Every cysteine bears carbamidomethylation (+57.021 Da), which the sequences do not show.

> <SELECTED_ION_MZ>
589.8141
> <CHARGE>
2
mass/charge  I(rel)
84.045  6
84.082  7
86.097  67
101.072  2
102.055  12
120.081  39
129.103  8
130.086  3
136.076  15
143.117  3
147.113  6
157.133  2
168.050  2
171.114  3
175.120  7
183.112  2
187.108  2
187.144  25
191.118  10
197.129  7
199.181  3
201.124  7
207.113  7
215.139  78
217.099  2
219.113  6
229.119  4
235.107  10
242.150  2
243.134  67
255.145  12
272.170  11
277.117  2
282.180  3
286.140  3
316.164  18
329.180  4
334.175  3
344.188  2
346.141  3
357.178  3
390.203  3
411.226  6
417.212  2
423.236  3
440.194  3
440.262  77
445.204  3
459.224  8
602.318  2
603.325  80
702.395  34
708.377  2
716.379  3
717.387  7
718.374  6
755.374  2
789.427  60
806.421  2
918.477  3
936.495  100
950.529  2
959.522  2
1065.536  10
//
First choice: LEFSVYPAPR
Chance of being right: 0.99
Next best: none
Chemical formula: C56H83N13O15 | Theoretical neutral mass: 1177.6132 Da | Intensity explained: 82% | Bond coverage: 8 of 9
Fragment ions: immonium E-H2O = 84.05 | immonium L/I = 86.10 | immonium E = 102.06 | immonium F = 120.08 | immonium Y = 136.08 | y1 = 175.12 | int. SV = 187.11 | int. FS-CO = 207.11 | a2 = 215.14 | int. FS-H2O = 217.10 | int. FS = 235.11 | b2 = 243.13 | y2-NH3 = 255.15 | y2 = 272.17 | int. EF = 277.12 | int. FSV-H2O = 316.16 | int. FSV = 334.18 | b3 = 390.20 | y4-NH3 = 423.24 | y4 = 440.26 | b4-H2O = 459.22 | y5 = 603.33 | y6 = 702.40 | y7 = 789.43 | y8-H2O = 918.48 | y8 = 936.50 | y9 = 1065.54

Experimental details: The biological material was derived from Sordaria macrospora. Proteins were subjected to digestion with trypsin. The spectra were recorded on Q Exactive HF. The peak lists were processed by MaxQuant, which moves fragments of known charge to their 1+ m/z.